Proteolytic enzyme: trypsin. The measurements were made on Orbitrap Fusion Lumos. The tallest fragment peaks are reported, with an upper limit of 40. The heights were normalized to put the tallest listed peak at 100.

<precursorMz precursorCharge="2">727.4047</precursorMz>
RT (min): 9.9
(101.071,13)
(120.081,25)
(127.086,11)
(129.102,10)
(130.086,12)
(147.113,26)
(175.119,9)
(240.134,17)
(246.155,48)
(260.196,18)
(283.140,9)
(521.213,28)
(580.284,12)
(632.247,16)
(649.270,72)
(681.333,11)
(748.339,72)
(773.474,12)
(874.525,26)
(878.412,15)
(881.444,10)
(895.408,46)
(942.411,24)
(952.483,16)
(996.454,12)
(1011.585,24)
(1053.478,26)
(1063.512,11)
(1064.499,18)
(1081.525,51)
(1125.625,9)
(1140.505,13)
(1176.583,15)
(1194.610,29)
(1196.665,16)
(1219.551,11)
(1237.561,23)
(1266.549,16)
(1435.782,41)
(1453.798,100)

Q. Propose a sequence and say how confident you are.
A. GSLANHTSIAELIK
Confidence: very strong
Runners-up: n/a

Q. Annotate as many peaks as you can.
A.
ion	m/z
y1-H2O+	129.102
y1-NH3+	130.086
y1+	147.113
b3-H2O+	240.134
y2+	260.196
b6+	580.284
b7+	681.333
y7+	773.474
y8+	874.525
b9+	881.444
b10+	952.483
y9+	1011.585
b11-H2O+	1063.512
b11-NH3+	1064.499
b11+	1081.525
y10+	1125.625
b12+	1194.610
y11+	1196.665
p+	1453.798

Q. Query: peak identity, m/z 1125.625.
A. It is y10+ at m/z 1125.625: the last 10 residues (NHTSIAELIK), charge 1+.

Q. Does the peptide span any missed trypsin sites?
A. No missed cleavages.

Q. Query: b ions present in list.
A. b6, b7, b9, b10, b11 and b12.

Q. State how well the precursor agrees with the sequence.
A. The calculated m/z equals 727.4041; accordingly, the error equals +0.8 ppm.